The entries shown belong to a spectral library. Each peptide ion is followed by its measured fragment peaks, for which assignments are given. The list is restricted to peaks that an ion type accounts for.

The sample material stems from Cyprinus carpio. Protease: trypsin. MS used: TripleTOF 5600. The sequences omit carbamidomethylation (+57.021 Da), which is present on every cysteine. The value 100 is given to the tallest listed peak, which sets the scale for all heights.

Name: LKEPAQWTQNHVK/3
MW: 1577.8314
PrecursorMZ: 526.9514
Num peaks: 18
129.102 100 y1-H2O
159.089 27 W immonium
242.185 16 b2
246.185 16 y2
297.153 17 int. PAQ
334.188 12 b6++
371.226 28 b3
448.227 16 y7-NH3++
497.293 39 y4
539.329 27 b5
604.805 62 y10++
625.341 17 y5
650.337 16 b6-NH3
726.399 62 y6
894.443 12 y7-H2O
912.457 56 y7
1208.591 11 y10
1337.652 16 y11
Certainty: near certain

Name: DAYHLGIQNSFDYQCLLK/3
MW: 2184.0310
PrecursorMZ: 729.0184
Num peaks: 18
110.071 31 H immonium
120.082 90 F immonium
129.104 44 y1-H2O
136.077 57 Y immonium
387.210 24 int. CLL
459.201 21 a4
487.195 44 b4
533.311 51 y4
600.271 44 b5
644.342 52 y5-NH3
657.311 92 b6
661.370 39 y5
742.395 32 a7
770.394 83 b7
824.437 100 y6
898.447 51 b8
1086.530 70 y8
1173.561 45 y9
Certainty: near certain

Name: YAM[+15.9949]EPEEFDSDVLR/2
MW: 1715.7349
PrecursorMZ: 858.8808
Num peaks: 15
136.078 9 Y immonium
207.117 9 a2
277.085 12 int. M[+15.9949]E
382.147 21 b3
387.269 18 y3
511.195 6 b4
589.329 15 y5
603.793 9 y10++
704.368 12 y6
851.432 12 y7
980.459 9 y8
1109.502 9 y9
1206.561 100 y10
1335.586 22 y11
1482.620 18 y12
Certainty: very likely